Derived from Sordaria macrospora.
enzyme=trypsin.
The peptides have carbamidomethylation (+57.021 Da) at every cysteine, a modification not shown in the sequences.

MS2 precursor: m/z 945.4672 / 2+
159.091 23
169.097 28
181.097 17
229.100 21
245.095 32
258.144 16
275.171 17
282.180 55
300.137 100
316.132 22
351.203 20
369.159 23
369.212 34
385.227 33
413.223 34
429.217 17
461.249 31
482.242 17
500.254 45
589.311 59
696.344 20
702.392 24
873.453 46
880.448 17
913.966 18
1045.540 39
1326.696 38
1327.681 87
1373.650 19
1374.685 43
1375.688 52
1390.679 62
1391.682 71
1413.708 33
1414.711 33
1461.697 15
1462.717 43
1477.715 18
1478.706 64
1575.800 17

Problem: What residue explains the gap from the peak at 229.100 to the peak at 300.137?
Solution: Subtraction gives 71.037, which matches the residue mass of alanine (A) (71.037).

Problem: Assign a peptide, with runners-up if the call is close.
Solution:
* MPALSPTM[+15.9949]TAGNIGAWQK, probability 99%

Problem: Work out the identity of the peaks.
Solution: b(3) at 300.137, y(13) iso1 at 1391.682, y(13) at 1390.679, y(5) at 589.311, int PAL at 282.180, y(8) at 873.453, b(5) at 500.254, y(10) at 1045.540, b(4) at 413.223, int PALS at 369.212, y(14)-64 iso1 at 1414.711, a(4) at 385.227, y(14)-64 at 1413.708, y(3) at 461.249, int PA at 169.097, y(6) at 702.392, immonium W at 159.091, b(2) at 229.100, y(13)-17 at 1373.650, y(14) at 1477.715, b(5)-18 at 482.242, y(2) at 275.171, y(2)-17 at 258.144

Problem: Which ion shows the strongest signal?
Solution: m/z 300.137 represents b(3), namely the first 3 residues (MPA), charge 1+.

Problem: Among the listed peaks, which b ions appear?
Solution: b2, b3, b4 and b5.

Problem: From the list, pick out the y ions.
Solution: y2, y3, y5, y6, y8, y10, y13 and y14.

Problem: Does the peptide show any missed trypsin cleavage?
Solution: No missed cleavages.